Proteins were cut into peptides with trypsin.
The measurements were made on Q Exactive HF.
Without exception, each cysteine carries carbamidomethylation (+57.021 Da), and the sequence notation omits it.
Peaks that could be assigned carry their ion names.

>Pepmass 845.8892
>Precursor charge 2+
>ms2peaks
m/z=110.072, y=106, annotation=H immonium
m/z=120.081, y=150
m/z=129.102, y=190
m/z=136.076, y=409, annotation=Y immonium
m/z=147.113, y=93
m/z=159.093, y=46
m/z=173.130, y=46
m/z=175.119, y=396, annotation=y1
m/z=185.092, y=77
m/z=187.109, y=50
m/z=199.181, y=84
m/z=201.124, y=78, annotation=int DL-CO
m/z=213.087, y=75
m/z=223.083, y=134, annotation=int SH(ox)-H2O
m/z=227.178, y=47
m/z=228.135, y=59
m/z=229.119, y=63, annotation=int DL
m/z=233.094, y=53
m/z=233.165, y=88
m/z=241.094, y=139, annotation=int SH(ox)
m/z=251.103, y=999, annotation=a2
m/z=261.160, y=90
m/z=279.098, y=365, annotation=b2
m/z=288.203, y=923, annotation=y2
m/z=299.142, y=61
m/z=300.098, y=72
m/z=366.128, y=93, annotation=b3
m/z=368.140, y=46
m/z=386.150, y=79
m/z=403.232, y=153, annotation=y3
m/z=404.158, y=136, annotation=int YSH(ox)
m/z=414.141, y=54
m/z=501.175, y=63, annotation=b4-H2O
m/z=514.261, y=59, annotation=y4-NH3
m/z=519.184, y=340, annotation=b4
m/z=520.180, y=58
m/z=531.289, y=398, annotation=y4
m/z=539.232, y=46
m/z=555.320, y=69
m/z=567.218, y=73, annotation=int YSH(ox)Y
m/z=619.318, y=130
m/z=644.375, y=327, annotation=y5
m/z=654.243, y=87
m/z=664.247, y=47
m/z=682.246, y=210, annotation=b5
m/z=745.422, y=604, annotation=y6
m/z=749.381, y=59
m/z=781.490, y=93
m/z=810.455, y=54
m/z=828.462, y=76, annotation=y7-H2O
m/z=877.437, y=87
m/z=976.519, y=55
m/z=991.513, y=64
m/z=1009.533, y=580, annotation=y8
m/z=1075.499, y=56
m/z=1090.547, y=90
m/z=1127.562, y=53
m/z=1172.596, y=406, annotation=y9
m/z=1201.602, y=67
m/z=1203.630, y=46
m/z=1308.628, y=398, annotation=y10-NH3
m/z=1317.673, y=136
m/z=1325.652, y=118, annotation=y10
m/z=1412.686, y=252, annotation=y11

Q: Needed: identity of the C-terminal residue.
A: Arginine, symbol R.

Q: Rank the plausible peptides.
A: DYSH(ox)YYTTIQDLR - high, 90%

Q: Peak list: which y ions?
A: y1, y2, y3, y4, y5, y6, y8, y9, y10 and y11.

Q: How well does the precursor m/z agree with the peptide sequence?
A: Error in ppm: +0.2 (calculated m/z 845.8890).

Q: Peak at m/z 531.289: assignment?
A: You are looking at y4 at m/z 531.289, which corresponds to the last 4 residues (QDLR), charge 1+.